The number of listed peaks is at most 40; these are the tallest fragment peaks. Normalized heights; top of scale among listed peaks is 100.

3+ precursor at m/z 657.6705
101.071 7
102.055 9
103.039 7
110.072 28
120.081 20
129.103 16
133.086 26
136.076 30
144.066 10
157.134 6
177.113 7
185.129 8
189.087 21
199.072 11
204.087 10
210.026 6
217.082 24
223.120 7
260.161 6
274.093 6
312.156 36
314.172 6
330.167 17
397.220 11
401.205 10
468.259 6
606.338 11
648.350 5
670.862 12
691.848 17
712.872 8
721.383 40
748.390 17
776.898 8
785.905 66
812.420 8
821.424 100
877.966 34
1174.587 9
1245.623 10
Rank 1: DTLAETEARFGAQLAHIQ (prob. 99%)
PTMs: none; Formula: C85H135N25O29; Monoisotopic mass: 1969.9858 Da; Precursor error: +2.0 ppm; Explained intensity: 74%; Organism: Homo sapiens; Neutral mass: 1969.990 Da
Explained peaks:
| m/z | ion |
|---|---|
| 101.071 | imm Q |
| 102.055 | imm E |
| 110.072 | imm H |
| 120.081 | imm F |
| 157.134 | int. LA-CO |
| 185.129 | int. LA |
| 189.087 | a2 |
| 199.072 | b2-H2O |
| 217.082 | b2 |
| 260.161 | y2 |
| 312.156 | b3-H2O |
| 314.172 | int. LAE |
| 330.167 | b3 |
| 397.220 | y3 |
| 401.205 | b4 |
| 468.259 | y4 |
| 606.338 | y11(2+) |
| 670.862 | y12(2+) |
| 712.872 | y13-NH3(2+) |
| 721.383 | y13(2+) |
| 776.898 | y14-H2O(2+) |
| 785.905 | y14(2+) |
| 812.420 | y15-H2O(2+) |
| 821.424 | y15(2+) |
| 877.966 | y16(2+) |

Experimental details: Species sampled: Homo sapiens. Human ileum-derived organoids with doxycycline-inducible NEUROG3 were differentiated into enteroendocrine cells to study prohormone processing. CRISPR-Cas9 knockouts of hormone-processing proteases (PCSK1, PCSK2, PCSK1/PCSK2, CPE, CPB1 and others) were compared with parental and wild-type sibling clones by peptidomics of intracellular lysates and stimulated secretomes, in technical triplicates. Sample conditions: genotype: wild type. Protease digestion: not performed. Mass spectrometer: Orbitrap Exploris 480.